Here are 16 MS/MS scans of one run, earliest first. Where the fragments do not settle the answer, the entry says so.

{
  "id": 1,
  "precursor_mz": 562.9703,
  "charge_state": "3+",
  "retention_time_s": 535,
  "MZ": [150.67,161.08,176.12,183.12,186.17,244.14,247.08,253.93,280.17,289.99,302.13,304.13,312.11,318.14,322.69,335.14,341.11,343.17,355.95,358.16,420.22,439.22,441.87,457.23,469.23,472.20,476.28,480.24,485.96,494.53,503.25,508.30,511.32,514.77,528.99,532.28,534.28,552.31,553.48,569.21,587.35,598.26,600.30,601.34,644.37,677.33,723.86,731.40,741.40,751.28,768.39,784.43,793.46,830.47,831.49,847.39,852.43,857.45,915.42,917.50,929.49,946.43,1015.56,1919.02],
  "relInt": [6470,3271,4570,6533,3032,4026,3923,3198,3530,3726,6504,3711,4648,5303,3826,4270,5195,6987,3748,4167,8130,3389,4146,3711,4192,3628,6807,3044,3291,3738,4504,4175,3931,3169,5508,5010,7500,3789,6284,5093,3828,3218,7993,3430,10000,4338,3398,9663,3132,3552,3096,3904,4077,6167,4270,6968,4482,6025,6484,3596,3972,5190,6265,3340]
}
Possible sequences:
#1 KLDNEKEVSPATLSR 90%
Fragment ions: y4 (476.28); y6 (644.37); y6++ (322.69); y7 (731.40); y8 (830.47); b5 (600.30); y2-H2O (244.14); b7-H2O++ (420.22); int. LDNE (472.20)

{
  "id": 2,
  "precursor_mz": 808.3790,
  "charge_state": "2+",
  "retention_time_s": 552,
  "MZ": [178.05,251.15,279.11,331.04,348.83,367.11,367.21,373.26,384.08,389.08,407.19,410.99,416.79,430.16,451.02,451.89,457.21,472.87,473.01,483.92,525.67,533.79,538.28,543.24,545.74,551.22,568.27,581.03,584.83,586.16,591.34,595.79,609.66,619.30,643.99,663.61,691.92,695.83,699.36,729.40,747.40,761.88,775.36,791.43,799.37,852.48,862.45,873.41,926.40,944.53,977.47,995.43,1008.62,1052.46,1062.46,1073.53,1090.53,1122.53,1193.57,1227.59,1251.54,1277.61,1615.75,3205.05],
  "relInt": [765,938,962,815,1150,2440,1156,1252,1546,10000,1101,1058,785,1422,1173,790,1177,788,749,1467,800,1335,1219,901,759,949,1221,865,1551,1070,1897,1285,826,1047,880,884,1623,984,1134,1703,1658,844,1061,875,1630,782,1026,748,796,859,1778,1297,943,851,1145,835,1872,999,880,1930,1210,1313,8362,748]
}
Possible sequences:
#1 ATSEHIDDGVSTVER 90%
Fragment ions: y7 (747.40); y9 (977.47); y10 (1090.53); y11 (1227.59); b9 (926.40); y7-H2O (729.40); y10-NH3 (1073.53); prec-H2O++ (799.37); prec (1615.75)

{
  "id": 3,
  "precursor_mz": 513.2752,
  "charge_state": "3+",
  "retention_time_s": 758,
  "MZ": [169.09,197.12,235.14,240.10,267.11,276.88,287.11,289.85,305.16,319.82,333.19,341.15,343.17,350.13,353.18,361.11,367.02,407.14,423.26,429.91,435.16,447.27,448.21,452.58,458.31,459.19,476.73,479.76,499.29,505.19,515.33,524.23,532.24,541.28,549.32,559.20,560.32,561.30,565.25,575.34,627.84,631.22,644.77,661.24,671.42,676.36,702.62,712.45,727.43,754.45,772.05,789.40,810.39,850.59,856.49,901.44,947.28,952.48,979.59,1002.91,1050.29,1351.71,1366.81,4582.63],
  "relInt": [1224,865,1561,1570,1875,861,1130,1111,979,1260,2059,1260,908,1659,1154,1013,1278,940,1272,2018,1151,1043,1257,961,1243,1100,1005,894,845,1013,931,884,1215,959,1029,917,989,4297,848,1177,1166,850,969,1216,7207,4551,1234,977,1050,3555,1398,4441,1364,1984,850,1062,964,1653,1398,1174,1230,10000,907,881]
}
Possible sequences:
#1 SVPAVEHM[+15.9949]GVGLLGR 90%
Fragment ions: y4 (458.31); y5 (515.33); y7 (671.42); y12++ (627.84); y13 (1351.71); y13++ (676.36); y8-CH4SO (754.45)

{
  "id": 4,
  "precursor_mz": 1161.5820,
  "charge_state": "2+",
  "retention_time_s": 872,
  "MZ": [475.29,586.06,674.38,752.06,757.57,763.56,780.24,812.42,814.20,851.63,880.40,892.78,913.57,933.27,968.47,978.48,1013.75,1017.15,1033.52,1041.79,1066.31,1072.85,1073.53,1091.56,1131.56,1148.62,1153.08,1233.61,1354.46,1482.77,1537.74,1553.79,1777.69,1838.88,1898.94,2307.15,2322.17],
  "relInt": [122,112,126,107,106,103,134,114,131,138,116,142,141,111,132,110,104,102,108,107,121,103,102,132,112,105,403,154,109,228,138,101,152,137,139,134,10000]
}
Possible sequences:
#1 AQGLINGDAHITDNLDAQSIQK 90%
Fragment ions: y4 (475.29); y6 (674.38); y10 (1131.56); y14 (1553.79); y19++ (1033.52); y18-NH3++ (968.47); b11-NH3 (1073.53); prec-NH3++ (1153.08); prec (2322.17)

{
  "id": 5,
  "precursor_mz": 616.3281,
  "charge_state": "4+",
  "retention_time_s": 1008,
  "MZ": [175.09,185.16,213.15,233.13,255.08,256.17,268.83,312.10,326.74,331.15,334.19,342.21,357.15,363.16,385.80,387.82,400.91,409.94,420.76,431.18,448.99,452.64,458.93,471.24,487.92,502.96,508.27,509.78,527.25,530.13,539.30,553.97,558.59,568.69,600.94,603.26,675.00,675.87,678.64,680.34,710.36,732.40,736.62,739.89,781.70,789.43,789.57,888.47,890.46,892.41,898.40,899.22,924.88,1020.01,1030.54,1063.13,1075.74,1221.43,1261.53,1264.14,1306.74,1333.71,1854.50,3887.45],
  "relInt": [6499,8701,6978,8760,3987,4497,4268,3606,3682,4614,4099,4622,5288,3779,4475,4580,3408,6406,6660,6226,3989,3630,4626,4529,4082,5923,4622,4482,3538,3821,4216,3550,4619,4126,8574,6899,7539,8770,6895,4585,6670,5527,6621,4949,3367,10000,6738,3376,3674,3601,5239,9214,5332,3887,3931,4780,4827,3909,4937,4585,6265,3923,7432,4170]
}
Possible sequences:
#1 LVVLEESDVQPHVERPEAFLR 90%
Fragment ions: y6 (732.40); y11++ (675.87); y12++ (739.89); y13++ (789.43); y15++ (890.46); b2 (213.15); y11-NH3 (1333.71); a2 (185.16)

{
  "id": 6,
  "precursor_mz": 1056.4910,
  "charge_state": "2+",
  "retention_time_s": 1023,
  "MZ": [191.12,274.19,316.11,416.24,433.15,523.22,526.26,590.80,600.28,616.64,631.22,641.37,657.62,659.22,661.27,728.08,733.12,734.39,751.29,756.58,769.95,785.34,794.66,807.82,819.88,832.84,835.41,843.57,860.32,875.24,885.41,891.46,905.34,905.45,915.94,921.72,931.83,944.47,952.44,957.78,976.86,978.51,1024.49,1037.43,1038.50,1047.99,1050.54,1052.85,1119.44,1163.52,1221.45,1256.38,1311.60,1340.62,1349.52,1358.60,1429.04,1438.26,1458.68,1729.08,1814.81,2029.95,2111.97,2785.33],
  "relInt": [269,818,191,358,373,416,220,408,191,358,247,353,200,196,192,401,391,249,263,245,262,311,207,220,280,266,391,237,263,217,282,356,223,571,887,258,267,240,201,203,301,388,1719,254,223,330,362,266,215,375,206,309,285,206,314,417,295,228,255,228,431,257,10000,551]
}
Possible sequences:
#1 [-17.0265]-QVAPFEDATGAHAGAM[+15.9949]LGDVR 60%
Fragment ions: y2 (274.19); y9 (905.45); y18++ (915.94); b5 (526.26); y10-CH4SO (978.51); y10-H2O (1024.49); y16-NH3++ (785.34); prec-NH3++ (1047.99)

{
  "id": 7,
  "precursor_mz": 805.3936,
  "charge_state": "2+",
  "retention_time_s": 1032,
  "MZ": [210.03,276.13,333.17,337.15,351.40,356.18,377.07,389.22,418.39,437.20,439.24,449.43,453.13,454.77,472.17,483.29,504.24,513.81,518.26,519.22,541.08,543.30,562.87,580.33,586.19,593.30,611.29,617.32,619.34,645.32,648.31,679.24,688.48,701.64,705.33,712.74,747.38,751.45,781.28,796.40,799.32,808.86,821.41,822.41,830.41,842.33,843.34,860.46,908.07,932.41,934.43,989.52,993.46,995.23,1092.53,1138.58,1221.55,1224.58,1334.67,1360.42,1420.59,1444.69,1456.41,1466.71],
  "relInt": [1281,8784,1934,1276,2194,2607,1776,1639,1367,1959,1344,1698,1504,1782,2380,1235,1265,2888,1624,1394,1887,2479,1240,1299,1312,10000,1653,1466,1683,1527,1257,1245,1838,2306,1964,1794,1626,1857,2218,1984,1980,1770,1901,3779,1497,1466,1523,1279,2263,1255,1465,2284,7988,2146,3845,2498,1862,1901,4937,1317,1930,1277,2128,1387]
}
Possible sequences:
#1 FQLEVGDVEPGTYR 90%
Fragment ions: y5 (593.30); y7 (821.41); y9 (993.46); y10 (1092.53); y11 (1221.55); y11++ (611.29); y12 (1334.67); b2 (276.13); b3 (389.22); b4 (518.26); b5 (617.32); y6-NH3 (705.33); y13-H2O (1444.69); prec-H2O++ (796.40)

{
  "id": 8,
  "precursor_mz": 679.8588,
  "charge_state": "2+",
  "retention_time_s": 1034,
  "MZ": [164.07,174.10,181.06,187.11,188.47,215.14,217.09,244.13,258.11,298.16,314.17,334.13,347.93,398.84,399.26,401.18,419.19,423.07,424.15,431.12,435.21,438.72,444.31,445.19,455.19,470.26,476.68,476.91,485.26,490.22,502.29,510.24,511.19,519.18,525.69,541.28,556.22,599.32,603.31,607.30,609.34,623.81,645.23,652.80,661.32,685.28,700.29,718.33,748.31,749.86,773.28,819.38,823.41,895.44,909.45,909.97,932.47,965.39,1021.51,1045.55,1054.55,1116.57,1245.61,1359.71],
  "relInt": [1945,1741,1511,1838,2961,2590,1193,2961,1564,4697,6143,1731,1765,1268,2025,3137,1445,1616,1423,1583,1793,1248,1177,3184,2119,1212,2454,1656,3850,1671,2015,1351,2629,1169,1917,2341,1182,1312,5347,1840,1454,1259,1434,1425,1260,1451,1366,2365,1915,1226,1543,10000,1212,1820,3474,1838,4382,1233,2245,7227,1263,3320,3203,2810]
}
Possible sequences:
#1 LEALITDLDEAR 99%
Fragment ions: y4 (490.22); y5 (603.31); y6 (718.33); y7 (819.38); y8 (932.47); y9 (1045.55); y10 (1116.57); y11 (1245.61); b3 (314.17); y7-H2O++ (401.18); a2 (215.14); int. ALIT (399.26); int. TDLD (445.19)

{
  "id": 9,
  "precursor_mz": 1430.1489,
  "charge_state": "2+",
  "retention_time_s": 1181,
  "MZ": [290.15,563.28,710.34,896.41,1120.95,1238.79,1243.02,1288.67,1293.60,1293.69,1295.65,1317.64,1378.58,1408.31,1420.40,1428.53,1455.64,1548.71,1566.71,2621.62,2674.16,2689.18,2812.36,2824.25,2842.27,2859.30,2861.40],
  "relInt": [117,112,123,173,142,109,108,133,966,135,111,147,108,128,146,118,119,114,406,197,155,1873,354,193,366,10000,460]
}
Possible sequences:
#1 AVPYNTNQFSESDIPNSVDAFTTADR 60%
Fragment ions: y2 (290.15); y5 (563.28); y6 (710.34); y8 (896.41); y12 (1293.60); y24 (2689.18); b14 (1566.71); prec (2859.30)

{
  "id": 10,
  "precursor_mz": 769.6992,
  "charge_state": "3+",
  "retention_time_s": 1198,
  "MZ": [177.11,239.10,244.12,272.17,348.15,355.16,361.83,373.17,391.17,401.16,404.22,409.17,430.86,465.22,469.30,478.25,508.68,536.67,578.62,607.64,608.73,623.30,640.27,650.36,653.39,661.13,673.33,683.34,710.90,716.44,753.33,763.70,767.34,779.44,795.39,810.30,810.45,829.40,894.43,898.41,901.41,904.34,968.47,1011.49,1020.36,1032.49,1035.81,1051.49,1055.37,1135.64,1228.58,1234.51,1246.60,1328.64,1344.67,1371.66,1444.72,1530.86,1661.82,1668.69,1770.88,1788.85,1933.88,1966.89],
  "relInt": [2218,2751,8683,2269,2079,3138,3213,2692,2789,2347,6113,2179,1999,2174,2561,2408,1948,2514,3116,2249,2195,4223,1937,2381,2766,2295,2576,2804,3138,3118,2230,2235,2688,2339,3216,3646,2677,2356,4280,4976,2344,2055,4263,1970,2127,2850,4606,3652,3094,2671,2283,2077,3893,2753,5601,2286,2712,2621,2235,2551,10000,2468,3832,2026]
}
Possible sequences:
#1 TAAEFQDTVVSFLQNHDTAGR 90%
Fragment ions: y4 (404.22); y8 (898.41); y9 (1011.49); y11++ (623.30); y12 (1344.67); y16++ (894.43); y18++ (1032.49); b3 (244.12); b4 (373.17); b16 (1788.85); y7-NH3 (753.33); y11-NH3 (1228.58); b4-H2O (355.16); prec-H2O+++ (763.70); int. AEF (348.15)

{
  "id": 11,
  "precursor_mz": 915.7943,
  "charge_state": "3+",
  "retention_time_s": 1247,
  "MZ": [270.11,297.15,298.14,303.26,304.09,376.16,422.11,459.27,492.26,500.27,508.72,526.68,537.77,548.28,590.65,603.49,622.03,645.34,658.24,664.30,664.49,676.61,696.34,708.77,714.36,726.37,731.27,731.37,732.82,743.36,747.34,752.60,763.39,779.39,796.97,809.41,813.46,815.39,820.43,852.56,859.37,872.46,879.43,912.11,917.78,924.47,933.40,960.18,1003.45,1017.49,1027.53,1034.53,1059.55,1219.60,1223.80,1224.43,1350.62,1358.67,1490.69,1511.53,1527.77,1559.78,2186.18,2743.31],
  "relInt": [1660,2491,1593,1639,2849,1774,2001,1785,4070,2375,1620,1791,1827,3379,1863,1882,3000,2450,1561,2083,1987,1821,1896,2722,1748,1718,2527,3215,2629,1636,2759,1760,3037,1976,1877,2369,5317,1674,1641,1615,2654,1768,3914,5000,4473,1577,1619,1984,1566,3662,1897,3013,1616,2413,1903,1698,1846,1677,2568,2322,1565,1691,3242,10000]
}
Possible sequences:
#1 SGPVSQAVFGSIPEAVGAGVDQTVVM[+15.9949]AR 60%
Fragment ions: y4 (492.26); y7 (820.43); y9 (1034.53); y12 (1219.60); b8 (726.37); b11 (1017.49); y3-NH3 (376.16); y10-NH3++ (537.77)

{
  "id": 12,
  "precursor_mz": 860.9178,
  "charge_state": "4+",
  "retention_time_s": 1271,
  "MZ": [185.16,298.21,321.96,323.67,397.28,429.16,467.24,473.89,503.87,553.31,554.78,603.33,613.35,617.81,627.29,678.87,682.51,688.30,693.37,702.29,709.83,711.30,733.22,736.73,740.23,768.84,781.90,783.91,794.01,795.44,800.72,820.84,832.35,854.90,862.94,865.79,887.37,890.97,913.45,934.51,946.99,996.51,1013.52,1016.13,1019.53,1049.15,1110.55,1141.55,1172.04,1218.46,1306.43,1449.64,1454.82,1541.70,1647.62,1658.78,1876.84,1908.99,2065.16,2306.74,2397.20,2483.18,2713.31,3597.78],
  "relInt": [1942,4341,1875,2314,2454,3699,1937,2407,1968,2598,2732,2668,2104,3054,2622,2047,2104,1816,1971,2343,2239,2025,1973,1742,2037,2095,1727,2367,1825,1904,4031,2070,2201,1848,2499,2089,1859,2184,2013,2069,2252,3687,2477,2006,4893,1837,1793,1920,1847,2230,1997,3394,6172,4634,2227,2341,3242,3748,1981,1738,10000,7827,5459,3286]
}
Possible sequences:
#1 IAIVSEDTESPQM[+15.9949]DEITLSQELFHGLQTHR 60%
Fragment ions: y16 (1908.99); y21 (2483.18); y23 (2713.31); b3 (298.21); b4 (397.28); b6 (613.35); y6-H2O (693.37); y19-NH3++ (1141.55)

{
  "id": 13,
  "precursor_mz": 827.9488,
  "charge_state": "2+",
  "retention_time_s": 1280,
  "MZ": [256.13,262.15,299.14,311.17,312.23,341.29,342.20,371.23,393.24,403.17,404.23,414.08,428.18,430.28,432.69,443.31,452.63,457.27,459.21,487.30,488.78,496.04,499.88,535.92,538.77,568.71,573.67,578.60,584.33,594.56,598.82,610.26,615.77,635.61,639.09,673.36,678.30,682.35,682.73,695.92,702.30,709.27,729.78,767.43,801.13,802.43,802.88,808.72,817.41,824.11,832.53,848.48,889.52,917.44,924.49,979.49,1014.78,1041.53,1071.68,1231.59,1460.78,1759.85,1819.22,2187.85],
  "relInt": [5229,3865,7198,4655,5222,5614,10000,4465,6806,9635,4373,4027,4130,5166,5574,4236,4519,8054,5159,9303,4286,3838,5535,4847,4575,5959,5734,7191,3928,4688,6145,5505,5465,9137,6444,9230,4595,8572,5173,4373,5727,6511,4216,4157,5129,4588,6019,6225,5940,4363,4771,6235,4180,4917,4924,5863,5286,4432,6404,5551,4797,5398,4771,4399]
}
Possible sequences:
#1 VVLLDIVDDADVAAAR 60%
Fragment ions: y5 (487.30); y7 (673.36); b3 (312.23); y6-H2O (584.33)

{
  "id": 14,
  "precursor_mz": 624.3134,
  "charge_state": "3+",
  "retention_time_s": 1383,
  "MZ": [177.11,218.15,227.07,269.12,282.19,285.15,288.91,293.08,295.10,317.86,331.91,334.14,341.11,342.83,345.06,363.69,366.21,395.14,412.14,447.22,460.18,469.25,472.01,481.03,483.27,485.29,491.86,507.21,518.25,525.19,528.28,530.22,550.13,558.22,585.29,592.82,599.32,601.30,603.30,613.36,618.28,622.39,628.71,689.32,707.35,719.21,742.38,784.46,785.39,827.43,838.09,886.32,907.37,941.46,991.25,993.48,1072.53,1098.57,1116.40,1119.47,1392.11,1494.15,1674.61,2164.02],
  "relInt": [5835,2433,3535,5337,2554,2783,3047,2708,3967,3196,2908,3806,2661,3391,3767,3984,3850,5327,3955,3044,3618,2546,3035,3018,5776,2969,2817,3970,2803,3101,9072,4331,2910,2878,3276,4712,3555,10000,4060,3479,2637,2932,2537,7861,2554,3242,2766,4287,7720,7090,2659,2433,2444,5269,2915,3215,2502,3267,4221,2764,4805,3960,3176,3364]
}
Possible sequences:
#1 GNADFALIQNDIAYFAK 90%
Fragment ions: y2 (218.15); y4 (528.28); y5 (599.32); y7 (827.43); y8 (941.46); b7 (689.32); b4-NH3 (341.11); b6-H2O (558.22); b8-NH3 (785.39)

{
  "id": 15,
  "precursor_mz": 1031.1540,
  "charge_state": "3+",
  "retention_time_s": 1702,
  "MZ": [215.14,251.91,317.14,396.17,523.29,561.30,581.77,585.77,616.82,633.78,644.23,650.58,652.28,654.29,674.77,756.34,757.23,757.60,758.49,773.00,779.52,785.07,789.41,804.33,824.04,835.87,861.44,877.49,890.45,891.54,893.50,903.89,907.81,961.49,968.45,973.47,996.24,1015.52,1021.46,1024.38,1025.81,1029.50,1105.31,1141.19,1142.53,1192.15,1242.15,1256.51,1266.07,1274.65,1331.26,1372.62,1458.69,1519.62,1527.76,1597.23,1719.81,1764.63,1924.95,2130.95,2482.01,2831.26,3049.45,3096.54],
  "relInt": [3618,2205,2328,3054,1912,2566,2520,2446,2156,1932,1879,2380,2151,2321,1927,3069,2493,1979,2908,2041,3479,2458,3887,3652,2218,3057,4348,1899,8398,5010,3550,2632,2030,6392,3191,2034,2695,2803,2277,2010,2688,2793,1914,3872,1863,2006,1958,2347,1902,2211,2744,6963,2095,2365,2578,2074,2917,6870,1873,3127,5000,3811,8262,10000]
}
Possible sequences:
#1 TELDSAADDVQQVSASAEEIAATIDDLASR 60%
Fragment ions: y5 (561.30); y7 (789.41); y8 (890.45); y9 (961.49); y12 (1274.65); y17 (1719.81); b13 (1372.62); b21 (2130.95); y20-NH3++ (1029.50); b12-NH3 (1256.51)

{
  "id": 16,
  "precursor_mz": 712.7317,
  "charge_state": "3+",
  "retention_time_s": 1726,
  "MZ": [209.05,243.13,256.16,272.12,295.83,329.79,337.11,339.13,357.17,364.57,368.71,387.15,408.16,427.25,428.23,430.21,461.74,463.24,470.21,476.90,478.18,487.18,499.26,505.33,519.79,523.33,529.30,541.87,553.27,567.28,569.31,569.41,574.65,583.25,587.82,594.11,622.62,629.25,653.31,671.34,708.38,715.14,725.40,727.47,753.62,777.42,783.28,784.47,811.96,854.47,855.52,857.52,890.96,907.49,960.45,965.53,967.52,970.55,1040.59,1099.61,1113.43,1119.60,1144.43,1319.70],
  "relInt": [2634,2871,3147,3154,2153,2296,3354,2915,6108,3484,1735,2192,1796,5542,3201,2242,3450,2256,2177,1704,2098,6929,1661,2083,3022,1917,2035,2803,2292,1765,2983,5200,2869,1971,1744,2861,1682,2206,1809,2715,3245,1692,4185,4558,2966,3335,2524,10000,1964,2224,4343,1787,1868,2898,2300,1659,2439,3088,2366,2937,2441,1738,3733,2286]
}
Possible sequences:
#1 DQLAAILEALQDAGASPLLVK 90%
Fragment ions: y5 (569.41); y7 (727.47); y9 (855.52); y10 (970.55); b3 (357.17); b5 (499.26); b8 (854.47); b7-NH3 (708.38); b9-H2O (907.49)

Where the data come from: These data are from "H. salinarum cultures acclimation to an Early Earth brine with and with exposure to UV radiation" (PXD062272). Material from Halobacterium salinarum NRC-1 was analysed. Sample conditions: strain: NRC-1; material: cell envelope extract; extract: cell envelope proteins, tryptic digest. Proteins were digested with trypsin. Which instrument? maXis.